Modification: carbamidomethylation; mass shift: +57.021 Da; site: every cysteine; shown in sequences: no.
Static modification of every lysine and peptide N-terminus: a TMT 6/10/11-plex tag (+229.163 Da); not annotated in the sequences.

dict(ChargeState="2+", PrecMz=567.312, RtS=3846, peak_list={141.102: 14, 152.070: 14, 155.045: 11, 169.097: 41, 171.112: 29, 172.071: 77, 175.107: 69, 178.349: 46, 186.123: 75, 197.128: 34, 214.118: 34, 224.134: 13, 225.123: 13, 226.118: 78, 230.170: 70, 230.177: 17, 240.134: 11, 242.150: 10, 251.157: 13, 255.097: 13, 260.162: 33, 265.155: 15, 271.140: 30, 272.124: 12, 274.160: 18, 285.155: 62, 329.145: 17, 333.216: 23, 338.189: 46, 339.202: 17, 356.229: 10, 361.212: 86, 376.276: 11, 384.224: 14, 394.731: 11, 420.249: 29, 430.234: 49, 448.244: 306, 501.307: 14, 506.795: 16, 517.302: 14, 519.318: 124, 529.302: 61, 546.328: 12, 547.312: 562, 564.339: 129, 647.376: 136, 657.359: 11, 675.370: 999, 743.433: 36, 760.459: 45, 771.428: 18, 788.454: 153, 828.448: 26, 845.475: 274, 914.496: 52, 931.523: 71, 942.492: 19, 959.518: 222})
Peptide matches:
  MSVQLGNVG - confident, 99%
Mods: only the fixed ones
Share of listed intensity explained: 83%
Species: Mus musculus
Neutral mass: 1132.609 Da
Annotation:
  171.112 LG internal
  172.071 GN internal
  175.107 y2
  186.123 NV-CO internal
  214.118 NV internal
  230.170 tag ion
  242.150 QL internal
  271.140 y3-H2O
  272.124 y3-NH3
  285.155 LGN internal
  329.145 y4-NH3
  333.216 a1
  361.212 b1
  384.224 LGNV internal
  420.249 a2
  430.234 b2-H2O
  448.244 b2
  519.318 a3
  529.302 b3-H2O
  547.312 b3
  647.376 a4
  657.359 b4-H2O
  675.370 b4
  760.459 a5
  771.428 b5-NH3
  788.454 b5
  828.448 b6-NH3
  845.475 b6
  931.523 a7
  942.492 b7-NH3
  959.518 b7

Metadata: Species in the dataset: Homo sapiens and Mus musculus. Conditions of this sample: material: patient-derived xenograft tumor; clinical group: ER-positive breast cancer; fraction: 04. enzyme=trypsin. Spectra were recorded on LTQ Orbitrap using HCD fragmentation.